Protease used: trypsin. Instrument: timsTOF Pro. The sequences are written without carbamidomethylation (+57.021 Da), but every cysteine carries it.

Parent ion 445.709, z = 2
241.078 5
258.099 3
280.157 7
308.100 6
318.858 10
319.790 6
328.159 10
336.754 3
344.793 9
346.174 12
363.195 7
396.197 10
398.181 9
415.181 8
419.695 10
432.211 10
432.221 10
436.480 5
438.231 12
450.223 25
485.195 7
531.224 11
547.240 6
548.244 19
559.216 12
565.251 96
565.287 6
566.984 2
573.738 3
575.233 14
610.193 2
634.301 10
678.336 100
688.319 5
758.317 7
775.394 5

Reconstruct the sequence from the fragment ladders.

Neutral mass 889.403 Da (precursor m/z 445.709, 2+).

y ions in order from the C-terminus, measured from water plus a proton (19.018):
y 363.195: +344.177 = a gap, left open
y 450.223: +87.028 = S
y 565.251: +115.028 = D
y 678.336: +113.085 = L/I
y 775.394: +97.058 = P
Step from the last y ion to MH+: 115.02 = D

From these steps alone: DPLDS[344.177 Da]. Read L as L or I.

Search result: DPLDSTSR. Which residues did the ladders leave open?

TSR accounts for the 344.177 gap (calc. 344.181).
The peptide's calculated mass is 889.414 Da.

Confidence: 99%
What each peak is: 363.195 (y3), 450.223 (y4), 565.251 (y5), 678.336 (y6), 775.394 (y7), 346.174 (y3-NH3), 432.221 (y4-H2O), 547.240 (y5-H2O)